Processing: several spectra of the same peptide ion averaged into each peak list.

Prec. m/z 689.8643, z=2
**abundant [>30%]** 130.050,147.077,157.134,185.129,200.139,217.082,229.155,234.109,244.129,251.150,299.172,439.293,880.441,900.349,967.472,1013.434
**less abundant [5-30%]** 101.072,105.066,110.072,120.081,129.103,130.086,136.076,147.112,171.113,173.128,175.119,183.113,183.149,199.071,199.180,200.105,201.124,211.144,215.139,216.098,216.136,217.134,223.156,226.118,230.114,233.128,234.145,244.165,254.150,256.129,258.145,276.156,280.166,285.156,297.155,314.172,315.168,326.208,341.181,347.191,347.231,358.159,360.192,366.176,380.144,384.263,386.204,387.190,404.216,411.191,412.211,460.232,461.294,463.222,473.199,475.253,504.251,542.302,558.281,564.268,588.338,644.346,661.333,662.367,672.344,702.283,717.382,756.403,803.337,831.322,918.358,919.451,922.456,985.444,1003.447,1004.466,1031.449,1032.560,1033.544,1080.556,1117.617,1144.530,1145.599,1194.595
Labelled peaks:
- 101.072: immonium Q
- 129.103: y1-H2O
- 130.086: y1-NH3
- 136.076: immonium Y
- 147.112: y1
- 157.134: a2
- 185.129: b2
- 258.145: y2-H2O
- 276.156: y2
- 297.155: int. NIS-H2O
- 299.172: b3
- 314.172: int. ELA
- 315.168: int. NIS
- 380.144: int. SYE
- 386.204: y3-H2O
- 387.190: y3-NH3
- 404.216: y3
- 475.253: y4
- 588.338: y5
- 644.346: b6-H2O
- 717.382: y6
- 880.441: y7
- 967.472: y8
- 1080.556: y9
- 1194.595: y10
Peptide: ALNISYELAQEK
Probability correct: 0.99
Calculated mass: 1377.7140 Da; Matched intensity: 32%; Cleavages seen: 10 of 11; From protein: Cell division protein ZapA (zapA, P0ADS2); Residues: 58-69; Order taken from the database: A1-L2

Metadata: The sample is from Escherichia coli. Dissociation method: HCD.